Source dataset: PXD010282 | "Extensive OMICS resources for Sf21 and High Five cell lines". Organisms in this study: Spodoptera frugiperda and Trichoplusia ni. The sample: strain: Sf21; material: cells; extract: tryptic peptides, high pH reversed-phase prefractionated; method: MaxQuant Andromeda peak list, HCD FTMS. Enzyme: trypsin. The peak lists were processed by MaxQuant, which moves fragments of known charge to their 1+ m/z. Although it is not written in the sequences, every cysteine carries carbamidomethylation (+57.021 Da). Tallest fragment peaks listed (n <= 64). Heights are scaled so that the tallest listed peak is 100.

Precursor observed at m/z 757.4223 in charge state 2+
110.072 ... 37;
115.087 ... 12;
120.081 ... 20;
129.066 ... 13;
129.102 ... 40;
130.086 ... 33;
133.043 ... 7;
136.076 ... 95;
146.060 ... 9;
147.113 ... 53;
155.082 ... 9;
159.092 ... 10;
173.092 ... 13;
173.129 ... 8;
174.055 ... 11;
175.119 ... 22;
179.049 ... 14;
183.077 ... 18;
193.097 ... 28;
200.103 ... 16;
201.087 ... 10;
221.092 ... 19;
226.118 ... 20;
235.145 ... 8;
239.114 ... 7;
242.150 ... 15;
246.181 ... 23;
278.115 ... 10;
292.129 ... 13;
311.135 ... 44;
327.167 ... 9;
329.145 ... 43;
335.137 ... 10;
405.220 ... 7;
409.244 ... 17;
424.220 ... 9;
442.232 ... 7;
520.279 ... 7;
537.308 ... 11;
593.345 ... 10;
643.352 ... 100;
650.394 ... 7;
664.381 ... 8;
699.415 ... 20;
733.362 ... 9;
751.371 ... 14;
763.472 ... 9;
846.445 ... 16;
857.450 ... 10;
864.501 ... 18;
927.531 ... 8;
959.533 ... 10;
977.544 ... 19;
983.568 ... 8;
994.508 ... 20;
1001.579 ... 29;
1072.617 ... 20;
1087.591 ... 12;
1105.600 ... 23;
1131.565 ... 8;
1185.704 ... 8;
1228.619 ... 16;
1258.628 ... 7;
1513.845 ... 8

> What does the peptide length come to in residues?
It contains 13 residues.

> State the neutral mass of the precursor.
M = (m/z − 1.00728) × 2 = 1512.830 Da.

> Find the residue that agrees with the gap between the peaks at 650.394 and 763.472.
The distance between the peaks is 113.078, which fits the residue mass of leucine or isoleucine (L/I), 113.084.

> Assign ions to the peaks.
imm(H) 110.072
y1-H2O 129.102
y1-NH3 130.086
imm(Y) 136.076
y1 147.113
a2 173.092
b2-H2O 183.077
int(AQ) 200.103
b2 201.087
int(HT) 239.114
int(QL) 242.150
y2 246.181
int(QY) 292.129
b3-H2O 311.135
b3 329.145
y3 409.244
b4-H2O 424.220
b4 442.232
y4-NH3 520.279
y4 537.308
y5 650.394
b7-H2O 733.362
b7 751.371
y6 763.472
b8-H2O 846.445
b9-H2O 959.533
b9 977.544
y8-H2O 983.568
y8 1001.579
y9 1072.617
b10-H2O 1087.591
b10 1105.600
y10 1185.704
prec 1513.845

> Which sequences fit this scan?
EAQLAHTLLQYVK, probability 0.99

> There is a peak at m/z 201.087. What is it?
Identity of m/z 201.087: b2 - the first 2 residues (EA), charge 1+.